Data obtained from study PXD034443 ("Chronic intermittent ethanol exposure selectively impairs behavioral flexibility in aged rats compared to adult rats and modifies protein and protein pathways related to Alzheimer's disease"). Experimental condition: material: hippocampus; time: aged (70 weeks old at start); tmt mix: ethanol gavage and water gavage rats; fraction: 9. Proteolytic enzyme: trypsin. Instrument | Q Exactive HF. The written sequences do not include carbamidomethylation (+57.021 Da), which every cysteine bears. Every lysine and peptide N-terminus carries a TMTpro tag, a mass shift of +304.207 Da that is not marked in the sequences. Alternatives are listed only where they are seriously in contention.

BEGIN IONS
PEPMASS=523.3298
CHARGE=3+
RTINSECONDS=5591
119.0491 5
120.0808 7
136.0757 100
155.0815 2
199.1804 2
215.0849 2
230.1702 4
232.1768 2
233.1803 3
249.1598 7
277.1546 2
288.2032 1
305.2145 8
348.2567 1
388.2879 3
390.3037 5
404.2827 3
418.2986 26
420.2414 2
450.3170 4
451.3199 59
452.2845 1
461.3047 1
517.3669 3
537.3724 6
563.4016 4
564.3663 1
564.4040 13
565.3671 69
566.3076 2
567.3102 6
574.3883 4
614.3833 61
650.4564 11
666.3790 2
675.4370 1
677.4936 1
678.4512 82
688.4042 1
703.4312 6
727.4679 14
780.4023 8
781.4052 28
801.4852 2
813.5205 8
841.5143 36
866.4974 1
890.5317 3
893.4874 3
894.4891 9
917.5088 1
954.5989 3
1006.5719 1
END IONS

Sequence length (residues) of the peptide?
7 residues in total.

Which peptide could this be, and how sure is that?
1) LFIYLYK | 98%

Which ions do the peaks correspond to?
m/z 120.0808: imm. F
m/z 136.0757: imm. Y
m/z 249.1598: internal IY-28
m/z 277.1546: internal IY
m/z 305.2145: cleaved tag
m/z 390.3037: a1
m/z 418.2986: b1
m/z 451.3199: y1
m/z 537.3724: a2
m/z 565.3671: b2
m/z 614.3833: y2
m/z 650.4564: a3
m/z 678.4512: b3
m/z 727.4679: y3
m/z 813.5205: a4
m/z 841.5143: b4
m/z 890.5317: y4
m/z 954.5989: b5

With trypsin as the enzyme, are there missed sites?
It has none.

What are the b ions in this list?
b1, b2, b3, b4 and b5.

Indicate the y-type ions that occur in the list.
y1, y2, y3 and y4.